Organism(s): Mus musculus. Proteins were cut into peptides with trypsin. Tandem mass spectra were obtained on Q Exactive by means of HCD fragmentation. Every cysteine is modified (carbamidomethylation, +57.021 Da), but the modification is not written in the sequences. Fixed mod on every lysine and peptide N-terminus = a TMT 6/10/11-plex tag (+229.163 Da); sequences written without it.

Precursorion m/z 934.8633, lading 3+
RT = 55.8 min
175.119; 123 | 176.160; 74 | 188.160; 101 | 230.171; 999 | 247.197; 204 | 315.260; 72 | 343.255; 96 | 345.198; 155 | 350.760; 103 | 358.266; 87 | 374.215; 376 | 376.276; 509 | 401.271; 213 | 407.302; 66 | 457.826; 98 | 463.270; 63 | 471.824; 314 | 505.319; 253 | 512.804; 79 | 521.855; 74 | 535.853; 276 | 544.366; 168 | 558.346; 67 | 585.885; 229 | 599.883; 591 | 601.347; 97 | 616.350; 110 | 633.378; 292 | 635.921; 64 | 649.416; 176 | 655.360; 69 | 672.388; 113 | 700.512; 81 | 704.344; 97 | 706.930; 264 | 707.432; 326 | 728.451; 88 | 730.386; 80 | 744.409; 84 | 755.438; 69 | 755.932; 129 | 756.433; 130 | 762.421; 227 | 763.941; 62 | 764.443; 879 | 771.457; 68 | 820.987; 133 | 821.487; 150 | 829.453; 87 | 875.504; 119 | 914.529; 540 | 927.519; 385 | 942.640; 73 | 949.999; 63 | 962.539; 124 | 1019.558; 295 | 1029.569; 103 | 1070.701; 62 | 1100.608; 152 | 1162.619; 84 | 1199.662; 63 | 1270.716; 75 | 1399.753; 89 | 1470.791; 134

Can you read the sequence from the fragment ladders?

The uncharged mass of the precursor at m/z 934.8633 (3+) is 2801.568 Da.

y ladder as read from the C-terminus, with water plus a proton (19.018) as the base:
y1 376.276: +357.258 = K(+229.16)
y2 505.319: +129.043 = E
y3 633.378: +128.059 = Q
y4 762.421: +129.043 = E
y5 875.504: +113.083 = L/I
y6 962.539: +87.035 = S
y7 1019.558: +57.019 = G
y8 1162.619: +143.061 = E(+14.02)
Last y -> MH+ (whole peptide): 1639.96 = an unread stretch

b series, N-terminal end first, starting from the mass of a proton (1.007):
b1 343.255: +342.248 = L/I with the terminal +229.16
b2 700.512: +357.257 = K(+229.16)
b4 942.640: +242.128 = a gap (could be E + L/I, in either order)
b5 1070.701: +128.061 = Q

b 1070.701 plus y 1162.619 differs from the neutral mass plus two protons by 570.26 = an unread stretch

What the steps support is LK<242.128>Q<570.26>E[Methyl]GSLEQEK; they leave the rest open. L stands for leucine or isoleucine, which have the same mass.

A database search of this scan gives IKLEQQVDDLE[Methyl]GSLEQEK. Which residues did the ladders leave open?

Gap 242.128 -> LE (242.127)
Gap 570.26 -> QVDDL (570.265)
Calculated mass 2801.563 Da; observed 2801.568 Da.

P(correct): 0.90
Peak labels:
- y1, 376.276
- y2, 505.319
- y3, 633.378
- y4, 762.421
- y5, 875.504
- y6, 962.539
- y7, 1019.558
- y8, 1162.619
- b1, 343.255
- b2, 700.512
- b2²⁺, 350.760
- b3²⁺, 407.302
- b4, 942.640
- b4²⁺, 471.824
- b5, 1070.701
- b5²⁺, 535.853
- b6²⁺, 599.883
- b7²⁺, 649.416
- b8²⁺, 706.930
- b9²⁺, 764.443
- b10²⁺, 820.987
- y1-H2O, 358.266
- y3-NH3, 616.350
- y4-H2O, 744.409
- b9-H2O²⁺, 755.438
- b9-NH3²⁺, 755.932
- a1, 315.260
- KLEQ internal, 728.451
- cleaved tag, 230.171
- b8²⁺ isotope, 707.432
- b9-NH3²⁺ isotope, 756.433
- b10²⁺ isotope, 821.487